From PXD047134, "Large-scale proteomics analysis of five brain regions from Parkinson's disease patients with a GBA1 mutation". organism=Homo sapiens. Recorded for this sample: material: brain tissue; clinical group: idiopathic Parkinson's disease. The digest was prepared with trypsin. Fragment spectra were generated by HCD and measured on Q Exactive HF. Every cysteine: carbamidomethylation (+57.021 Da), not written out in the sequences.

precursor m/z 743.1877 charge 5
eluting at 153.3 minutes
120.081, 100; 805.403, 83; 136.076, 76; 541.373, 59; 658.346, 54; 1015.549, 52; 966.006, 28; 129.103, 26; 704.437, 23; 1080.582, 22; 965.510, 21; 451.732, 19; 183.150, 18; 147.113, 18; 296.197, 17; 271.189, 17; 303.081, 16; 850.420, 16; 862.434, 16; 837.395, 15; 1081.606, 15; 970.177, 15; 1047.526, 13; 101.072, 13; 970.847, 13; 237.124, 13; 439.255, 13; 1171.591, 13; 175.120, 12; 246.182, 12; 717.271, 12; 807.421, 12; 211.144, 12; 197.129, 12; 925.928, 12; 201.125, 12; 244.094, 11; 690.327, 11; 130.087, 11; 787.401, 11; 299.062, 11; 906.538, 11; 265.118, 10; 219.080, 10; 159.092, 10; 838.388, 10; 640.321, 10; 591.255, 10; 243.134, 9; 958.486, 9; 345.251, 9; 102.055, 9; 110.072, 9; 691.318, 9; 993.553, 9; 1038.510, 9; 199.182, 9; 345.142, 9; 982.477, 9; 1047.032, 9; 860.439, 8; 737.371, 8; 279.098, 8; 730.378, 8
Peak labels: [(147.113, "y1"), (246.182, "y2"), (345.251, "y3"), (541.373, "y5"), (271.189, "y5²⁺"), (704.437, "y6"), (906.538, "y8"), (993.553, "y9"), (1080.582, "y10"), (965.510, "y17²⁺"), (1047.032, "y18²⁺"), (658.346, "b6"), (805.403, "b7"), (451.732, "b8²⁺"), (1015.549, "b9"), (129.103, "y1-H2O"), (130.087, "y1-NH3"), (1038.510, "y18-NH3²⁺"), (640.321, "b6-H2O"), (787.401, "b7-H2O"), (183.150, "internal PL-CO"), (197.129, "internal PV"), (201.125, "internal LS"), (211.144, "internal PL"), (237.124, "internal TY-CO"), (244.094, "internal DQ"), (265.118, "internal TY"), (296.197, "internal PVV"), (345.142, "internal DQT"), (439.255, "internal PLID"), (101.072, "immonium Q"), (102.055, "immonium E"), (110.072, "immonium H"), (120.081, "immonium F"), (136.076, "immonium Y"), (966.006, "y17²⁺ 13C"), (1047.526, "y18²⁺ 13C")]
Sequence: KLGTEEFPLIDQTFYPNHKEMLSSTTYPVVVK - 90%
Theoretical neutral mass: 3710.8906 Da; Precursor mass error: +3.1 ppm; Explained intensity: 74%; Bond coverage: 14 of 31; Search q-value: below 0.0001; Precursor neutral mass: 3710.902 Da